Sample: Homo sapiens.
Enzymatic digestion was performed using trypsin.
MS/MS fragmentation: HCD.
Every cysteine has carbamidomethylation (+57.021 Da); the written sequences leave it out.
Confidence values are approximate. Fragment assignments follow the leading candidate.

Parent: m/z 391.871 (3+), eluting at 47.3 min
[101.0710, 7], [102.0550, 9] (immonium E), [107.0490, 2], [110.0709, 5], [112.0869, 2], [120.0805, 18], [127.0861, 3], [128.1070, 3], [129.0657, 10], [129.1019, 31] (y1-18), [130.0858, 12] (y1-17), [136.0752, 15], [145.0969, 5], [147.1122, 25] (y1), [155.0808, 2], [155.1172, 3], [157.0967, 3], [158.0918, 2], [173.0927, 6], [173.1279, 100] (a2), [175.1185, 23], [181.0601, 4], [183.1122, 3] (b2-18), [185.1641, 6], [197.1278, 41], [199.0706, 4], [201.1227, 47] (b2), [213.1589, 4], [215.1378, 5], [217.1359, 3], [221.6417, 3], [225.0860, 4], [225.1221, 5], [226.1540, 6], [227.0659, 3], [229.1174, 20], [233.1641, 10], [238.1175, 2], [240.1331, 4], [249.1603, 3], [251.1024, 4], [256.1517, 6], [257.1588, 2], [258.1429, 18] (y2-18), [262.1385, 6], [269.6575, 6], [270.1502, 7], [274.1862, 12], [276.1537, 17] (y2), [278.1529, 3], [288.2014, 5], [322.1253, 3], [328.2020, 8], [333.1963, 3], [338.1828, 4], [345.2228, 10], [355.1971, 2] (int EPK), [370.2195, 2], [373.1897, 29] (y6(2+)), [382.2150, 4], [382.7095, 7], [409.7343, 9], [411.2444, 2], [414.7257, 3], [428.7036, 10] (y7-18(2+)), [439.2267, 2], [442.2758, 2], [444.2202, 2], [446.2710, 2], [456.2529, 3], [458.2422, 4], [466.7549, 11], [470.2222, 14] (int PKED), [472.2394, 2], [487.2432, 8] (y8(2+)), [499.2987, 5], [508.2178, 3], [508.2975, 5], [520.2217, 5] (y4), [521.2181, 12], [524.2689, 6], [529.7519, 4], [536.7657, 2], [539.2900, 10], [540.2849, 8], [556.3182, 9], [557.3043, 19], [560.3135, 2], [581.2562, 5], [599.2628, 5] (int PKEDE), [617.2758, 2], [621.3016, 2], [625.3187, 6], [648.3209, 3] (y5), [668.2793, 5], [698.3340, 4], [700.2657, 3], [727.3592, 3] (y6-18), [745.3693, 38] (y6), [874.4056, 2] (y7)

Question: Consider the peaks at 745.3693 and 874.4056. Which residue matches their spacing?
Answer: Delta = 129.0363; match: glutamate (E) (residue mass 129.0426).

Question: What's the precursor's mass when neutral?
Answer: From (m/z − 1.00728) × 3 we get 1172.591 Da.

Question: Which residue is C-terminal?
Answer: Lysine (K).

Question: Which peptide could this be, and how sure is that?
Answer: SLVEPKEDEK 0.99

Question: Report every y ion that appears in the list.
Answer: y1, y2, y4, y5, y6, y7 and y8.

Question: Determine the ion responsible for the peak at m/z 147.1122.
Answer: The identity of the m/z 147.1122 peak is y1: the last residue (K), charge 1+.

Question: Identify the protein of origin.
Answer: A-kinase anchor protein 12 (AKAP12, Q02952), residues 1691 to 1700.

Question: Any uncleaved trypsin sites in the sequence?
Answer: Missed cleavages: 1; C-terminal to K6.